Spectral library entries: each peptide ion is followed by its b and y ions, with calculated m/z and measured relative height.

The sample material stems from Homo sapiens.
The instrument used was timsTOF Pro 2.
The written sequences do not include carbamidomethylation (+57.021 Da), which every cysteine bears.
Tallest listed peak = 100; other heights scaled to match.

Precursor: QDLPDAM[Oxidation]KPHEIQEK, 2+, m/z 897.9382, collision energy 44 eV
276.155; 100 "y2",
357.177; 67 "b3",
517.298; 68 "y4",
569.257; 79 "b5",
640.294; 62 "b6",
880.452; 79 "y7",
915.424; 54 "b8",
1008.547; 42 "y8",
1278.578; 22 "b11",
1438.699; 59 "y12"

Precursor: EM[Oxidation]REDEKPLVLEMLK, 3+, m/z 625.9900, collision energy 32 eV
391.237; 30 "y3",
403.653; 77 "b6++",
467.700; 55 "b7++",
471.788; 65 "y8++",
520.280; 25 "y4",
535.836; 42 "y9++",
572.769; 41 "b9++",
600.357; 37 "y10++",
622.303; 69 "b10++",
677.256; 89 "b5",
732.432; 27 "y6",
743.366; 55 "b12++",
806.299; 100 "b6",
845.516; 41 "y7",
934.393; 45 "b7",
942.569; 62 "y8"

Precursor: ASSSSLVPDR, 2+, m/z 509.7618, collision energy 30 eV
387.199; 100 "y3",
486.267; 96 "y4",
599.351; 34 "y5",
686.383; 62 "y6",
773.415; 27 "y7",
860.447; 15 "y8",
947.479; 25 "y9"

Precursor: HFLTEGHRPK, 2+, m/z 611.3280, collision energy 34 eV
285.135; 34 "b2",
400.267; 22 "y3",
594.347; 78 "y5",
685.330; 50 "b6",
723.390; 73 "y6",
824.437; 100 "y7",
937.521; 35 "y8",
978.490; 45 "b8",
1084.590; 64 "y9"

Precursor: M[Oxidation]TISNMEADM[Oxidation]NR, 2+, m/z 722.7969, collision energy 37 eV
362.174; 97 "b3",
551.224; 74 "y4",
751.304; 100 "y6",
882.344; 88 "y7",
996.387; 98 "y8",
1083.419; 47 "y9",
1196.503; 71 "y10"

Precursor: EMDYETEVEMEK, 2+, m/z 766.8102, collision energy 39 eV
261.090; 35 "b2",
376.117; 83 "b3",
407.196; 52 "y3",
536.238; 31 "y4",
539.181; 66 "b4",
635.307; 51 "y5",
668.223; 41 "b5",
764.349; 45 "y6",
769.271; 12 "b6",
865.397; 100 "y7",
898.313; 30 "b7",
994.440; 40 "y8",
997.382; 28 "b8",
1126.424; 21 "b9",
1157.503; 33 "y9",
1257.465; 24 "b10",
1272.530; 46 "y10"

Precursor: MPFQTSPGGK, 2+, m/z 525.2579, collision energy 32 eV
358.208; 53 "y4",
445.241; 94 "y5",
546.288; 74 "y6",
674.347; 100 "y7",
821.415; 42 "y8",
918.468; 53 "y9"

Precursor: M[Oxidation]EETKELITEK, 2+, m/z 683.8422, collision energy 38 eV
377.203; 92 "y3",
490.287; 10 "y4",
507.176; 89 "b4",
603.371; 100 "y5",
732.414; 34 "y6",
764.313; 89 "b6",
860.509; 80 "y7",
877.397; 93 "b7",
961.556; 98 "y8",
990.481; 68 "b8",
1090.599; 38 "y9",
1091.529; 59 "b9",
1219.642; 41 "y10"

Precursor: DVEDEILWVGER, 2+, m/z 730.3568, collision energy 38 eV
215.103; 43 "b2",
344.145; 43 "b3",
361.183; 63 "y3",
459.172; 35 "b4",
460.251; 33 "y4",
588.215; 58 "b5",
646.331; 87 "y5",
701.299; 56 "b6",
759.415; 53 "y6",
814.383; 32 "b7",
872.499; 100 "y7",
1000.462; 39 "b8",
1001.541; 30 "y8",
1116.568; 50 "y9",
1245.611; 35 "y10"

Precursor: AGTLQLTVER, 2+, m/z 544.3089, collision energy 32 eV
230.114; 44 "b3",
304.162; 76 "y2",
343.198; 43 "b4",
403.230; 7 "y3",
471.256; 40 "b5",
504.278; 100 "y4",
617.362; 96 "y5",
685.388; 40 "b7",
745.420; 98 "y6",
858.504; 41 "y7",
959.552; 37 "y8",
1016.573; 18 "y9"

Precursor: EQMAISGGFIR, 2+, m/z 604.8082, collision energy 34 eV
389.149; 54 "b3",
549.314; 72 "y5",
636.346; 24 "y6",
749.430; 37 "y7",
820.468; 100 "y8",
951.508; 6 "y9"